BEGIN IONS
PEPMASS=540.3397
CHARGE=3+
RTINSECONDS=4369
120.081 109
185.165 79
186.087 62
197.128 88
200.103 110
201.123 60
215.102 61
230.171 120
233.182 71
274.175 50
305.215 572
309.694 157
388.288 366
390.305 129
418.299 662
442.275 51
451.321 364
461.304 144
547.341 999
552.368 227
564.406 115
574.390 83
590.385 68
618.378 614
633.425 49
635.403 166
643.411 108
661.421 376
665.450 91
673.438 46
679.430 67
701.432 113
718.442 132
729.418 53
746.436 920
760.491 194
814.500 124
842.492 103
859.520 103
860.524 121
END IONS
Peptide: [TMTpro]-LEAQLVD[Dehydrated]LK[TMTpro] [90%]
Mods: a TMTpro tag on the N-terminus, dehydration on D7 and a TMTpro tag on K9 | Chemical formula: C62[13C]14H129N13[15N]4O20 | Monoisotopic mass: 1617.9951 Da | Matched intensity: 69% | Backbone bonds with an ion: 8 of 8 | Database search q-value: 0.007 | Source protein: Golgi-associated PDZ and coiled-coil motif-containing protein (GOPC, Q9HD26) | Protein's organism: Homo sapiens | Neutral mass: 1617.997 Da
Ions assigned: 547.341: b2+; 746.436: b4+; 418.299: b1+; 618.378: b3+; 305.215: tag ion; 661.421: y3+; 451.321: y1+; 760.491: y4+; 718.442: a4+; 390.305: a1+; 564.406: y2+; 200.103: int(AQ); 643.411: y3-H2O+; 842.492: b5-NH3+; 859.520: b5+; 590.385: a3+

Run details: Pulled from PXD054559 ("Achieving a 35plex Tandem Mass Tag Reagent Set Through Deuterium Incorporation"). The biological source of the sample is Homo sapiens. The peptides result from digestion with trypsin. The technique used to fragment the peptides was HCD.